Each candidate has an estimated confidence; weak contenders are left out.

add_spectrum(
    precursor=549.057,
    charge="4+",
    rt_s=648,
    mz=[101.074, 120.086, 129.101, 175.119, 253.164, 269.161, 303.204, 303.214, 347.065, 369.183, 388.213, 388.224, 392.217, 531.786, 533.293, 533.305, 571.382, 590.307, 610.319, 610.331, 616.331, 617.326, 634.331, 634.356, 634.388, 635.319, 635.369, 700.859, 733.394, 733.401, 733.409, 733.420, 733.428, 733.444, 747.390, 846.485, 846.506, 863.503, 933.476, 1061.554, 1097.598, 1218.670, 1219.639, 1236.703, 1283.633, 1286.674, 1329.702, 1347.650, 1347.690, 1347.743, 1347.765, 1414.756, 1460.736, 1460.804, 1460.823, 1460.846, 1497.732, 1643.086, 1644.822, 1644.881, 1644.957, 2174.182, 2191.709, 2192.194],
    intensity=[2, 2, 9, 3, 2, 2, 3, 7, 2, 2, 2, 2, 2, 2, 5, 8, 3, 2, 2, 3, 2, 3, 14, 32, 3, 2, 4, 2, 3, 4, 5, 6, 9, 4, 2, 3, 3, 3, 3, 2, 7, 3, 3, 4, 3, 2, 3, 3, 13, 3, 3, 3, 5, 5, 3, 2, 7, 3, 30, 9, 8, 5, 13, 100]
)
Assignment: GTKTTIRLM[Oxidation]NSQLVTTEKR
Assignment confidence: strong
Modifications: oxidation on M9; Molecular formula: C91H165N29O31S; Calculated monoisotopic mass: 2192.1947 Da; Explained intensity: 23%; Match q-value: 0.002; Protein: Beta-galactoside alpha-2,6-sialyltransferase 1 (ST6GAL1, P15907); Measured neutral mass: 2192.199 Da
Assigned peaks: 175.119 y_1; 269.161 b_3-H2O; 303.214 y_2; 388.224 b_4; 533.305 y_4; 610.331 b_11^2; 616.331 y_5-H2O; 617.326 y_5-NH3; 634.356 y_5; 733.420 y_6; 846.506 y_7; 1219.639 b_11; 1329.702 b_12-H2O; 1347.690 b_12; 1460.804 b_13

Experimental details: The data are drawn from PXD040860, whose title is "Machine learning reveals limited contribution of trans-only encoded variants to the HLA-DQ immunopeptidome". Organism of origin: Homo sapiens. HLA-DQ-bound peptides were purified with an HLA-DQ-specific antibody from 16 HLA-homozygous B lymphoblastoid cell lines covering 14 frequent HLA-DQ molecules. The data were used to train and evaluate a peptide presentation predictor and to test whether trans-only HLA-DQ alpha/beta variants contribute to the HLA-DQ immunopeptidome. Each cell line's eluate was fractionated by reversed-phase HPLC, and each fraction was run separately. No protease was added before measurement. Measured on TripleTOF 5600.